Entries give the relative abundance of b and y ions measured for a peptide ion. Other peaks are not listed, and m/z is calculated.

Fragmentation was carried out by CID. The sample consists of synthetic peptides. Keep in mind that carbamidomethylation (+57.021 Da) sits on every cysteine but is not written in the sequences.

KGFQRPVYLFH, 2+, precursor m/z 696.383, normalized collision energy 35
<pre>
303.1452/18 [y2]
416.2292/8 [y3]
466.2610/2 [y7++]
488.7718/4 [b8++]
545.3138/16 [b9++]
579.2925/10 [y4]
603.8246/7 [y9++]
617.3518/17 [b5]
618.8480/55 [b10++]
632.3353/40 [y10++]
678.3610/15 [y5]
775.4138/11 [y6]
813.4730/14 [b7]
931.5148/5 [y7]
976.5363/22 [b8]
1059.5735/3 [y8]
1089.6204/42 [b9]
1206.6418/2 [y9]
1236.6888/100 [b10]
1263.6633/6 [y10]
</pre>

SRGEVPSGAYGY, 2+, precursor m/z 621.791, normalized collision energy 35
<pre>
182.0812/3 [y1]
239.1026/13 [y2]
402.1660/22 [y3]
421.2118/5 [b9++]
430.2045/7 [b4]
473.2031/2 [y4]
502.7434/31 [b10++]
529.2729/100 [b5]
530.2245/19 [y5]
531.2542/57 [b11++]
713.3577/6 [b7]
714.3093/86 [y7]
770.3792/4 [b8]
813.3777/4 [y8]
841.4163/44 [b9]
999.4418/2 [y10]
1004.4796/30 [b10]
1061.5011/8 [b11]
</pre>

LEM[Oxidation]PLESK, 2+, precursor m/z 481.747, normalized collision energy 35
<pre>
234.1448/17 [y2]
243.1339/34 [b2]
360.6835/20 [y6++]
363.1874/5 [y3]
390.1693/28 [b3]
425.2048/9 [y7++]
573.3243/82 [y5]
600.3062/4 [b5]
720.3597/100 [y6]
729.3488/19 [b6]
816.3808/1 [b7]
849.4022/7 [y7]
</pre>

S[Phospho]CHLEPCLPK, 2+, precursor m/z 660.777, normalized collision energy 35
<pre>
244.1656/45 [y2]
328.0363/2 [b2]
354.1146/1 [b5++]
357.2496/9 [y3]
372.1915/2 [y6++]
402.6410/1 [b6++]
465.0952/7 [b3]
497.2629/43 [y8++]
517.2803/2 [y4]
577.2783/42 [y9++]
578.1793/14 [b4]
587.7247/2 [b9++]
614.3331/100 [y5]
707.2219/53 [b5]
743.3756/31 [y6]
804.2746/2 [b6]
856.4597/49 [y7]
964.3052/1 [b7]
993.5186/4 [y8]
1077.3893/22 [b8]
</pre>

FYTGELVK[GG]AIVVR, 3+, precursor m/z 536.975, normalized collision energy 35
<pre>
175.1190/3 [y1]
243.6736/4 [y4++]
274.1874/8 [y2]
311.1390/11 [b2]
373.2558/29 [y3]
400.2610/35 [y6++]
412.1867/3 [b3]
449.7953/6 [y7++]
469.2082/2 [b4]
486.3398/24 [y4]
506.3373/6 [y8++]
526.7742/6 [b8++]
557.3770/22 [y5]
562.2928/3 [b9++]
570.8586/1 [y9++]
598.2507/2 [b5]
599.3693/7 [y10++]
618.8348/2 [b10++]
649.8932/100 [y11++]
668.3690/3 [b11++]
711.3348/5 [b6]
717.9032/1 [b12++]
731.4248/9 [y12++]
799.5148/3 [y6]
810.4033/10 [b7]
1123.5782/2 [b9]
</pre>

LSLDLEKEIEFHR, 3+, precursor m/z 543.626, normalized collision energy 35
<pre>
175.1190/1 [y1]
201.1234/7 [b2]
230.1268/2 [y3++]
312.1779/2 [y2]
351.1901/5 [y5++]
429.2344/4 [b4]
459.2463/13 [y3]
464.7529/2 [b8++]
479.7589/6 [y7++]
521.2950/5 [b9++]
585.8163/1 [b10++]
588.2889/14 [y4]
600.8222/15 [y9++]
658.3357/38 [y10++]
659.3505/9 [b11++]
671.3610/2 [b6]
701.3729/4 [y5]
714.8777/100 [y11++]
727.8799/3 [b12++]
758.3937/67 [y12++]
799.4560/1 [b7]
830.4155/2 [y6]
928.4986/6 [b8]
</pre>

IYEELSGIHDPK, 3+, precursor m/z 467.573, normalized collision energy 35
<pre>
244.1656/37 [y2]
248.6293/12 [y4++]
277.1547/10 [b2]
406.1973/4 [b3]
433.7402/3 [y8++]
498.2614/3 [y9++]
535.2399/2 [b4]
562.7828/25 [y10++]
579.2773/100 [b10++]
644.3144/20 [y11++]
648.3239/2 [b5]
735.3560/2 [b6]
753.3890/1 [y7]
</pre>

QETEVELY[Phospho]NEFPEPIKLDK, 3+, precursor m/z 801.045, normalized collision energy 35
<pre>
258.1085/3 [b2]
262.1397/4 [y2]
308.7050/2 [y5++]
357.2314/8 [y6++]
359.1561/2 [b3]
375.2238/6 [y3]
421.7527/1 [y7++]
470.2791/34 [y8++]
488.1987/1 [b4]
503.3188/9 [y4]
543.8134/38 [y9++]
587.2672/2 [b5]
608.3346/5 [y10++]
616.4028/1 [y5]
665.3561/19 [y11++]
713.4556/31 [y6]
716.3098/8 [b6]
786.8709/41 [y12++]
829.3938/2 [b7]
842.4982/3 [y7]
843.4130/38 [y13++]
907.9343/37 [y14++]
939.5510/55 [y8]
957.4684/100 [y15++]
1013.9559/9 [b16++]
1021.9897/13 [y16++]
1072.4235/29 [b8]
1086.6194/8 [y9]
1128.0114/6 [b18++]
1215.6620/1 [y10]
1315.5089/2 [b10]
1329.7048/3 [y11]
1462.5774/2 [b11]
</pre>

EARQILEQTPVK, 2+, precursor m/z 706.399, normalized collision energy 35
<pre>
246.1812/1 [y2]
343.2340/37 [y3]
357.1881/5 [b3]
444.2816/11 [y4]
485.2467/5 [b4]
535.2855/4 [b9++]
572.3402/14 [y5]
583.8118/4 [b10++]
598.3307/13 [b5]
606.3589/4 [y10++]
633.3461/8 [b11++]
641.8775/100 [y11++]
701.3828/1 [y6]
711.4148/11 [b6]
814.4669/13 [y7]
840.4574/36 [b7]
927.5510/5 [y8]
968.5160/20 [b8]
1055.6095/6 [y9]
1069.5636/57 [b9]
1265.6848/19 [b11]
</pre>

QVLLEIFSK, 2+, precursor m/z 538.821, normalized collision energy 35
<pre>
228.1343/7 [b2]
234.1448/4 [y2]
341.2183/4 [b3]
368.7156/2 [y6++]
381.2133/23 [y3]
425.2577/22 [y7++]
454.3024/2 [b4]
494.2973/45 [y4]
583.3450/1 [b5]
623.3399/100 [y5]
696.4291/1 [b6]
736.4240/32 [y6]
849.5081/36 [y7]
</pre>

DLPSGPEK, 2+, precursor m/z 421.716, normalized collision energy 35
<pre>
229.1183/31 [b2]
307.6609/47 [y6++]
364.2029/2 [y7++]
413.2031/11 [b4]
430.2296/2 [y4]
517.2617/2 [y5]
614.3144/100 [y6]
</pre>

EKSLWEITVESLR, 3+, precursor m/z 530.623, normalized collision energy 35
<pre>
173.0921/4 [b3++]
175.1190/6 [y1]
229.6341/2 [b4++]
252.6425/2 [y4++]
258.1448/1 [b2]
288.2030/8 [y2]
302.1767/12 [y5++]
352.7005/18 [y6++]
375.2350/26 [y3]
387.1951/2 [b6++]
409.2425/18 [y7++]
443.7371/23 [b7++]
458.2609/19 [b4]
473.7638/4 [y8++]
494.2609/36 [b8++]
504.2776/100 [y4]
543.7951/19 [b9++]
566.8035/7 [y9++]
603.3461/44 [y5]
608.3164/19 [b10++]
644.3402/4 [b5]
651.8325/6 [b11++]
666.8615/2 [y11++]
704.3937/53 [y6]
708.3745/3 [b12++]
730.9090/1 [y12++]
773.3828/12 [b6]
817.4778/13 [y7]
886.4669/12 [b7]
987.5146/5 [b8]
</pre>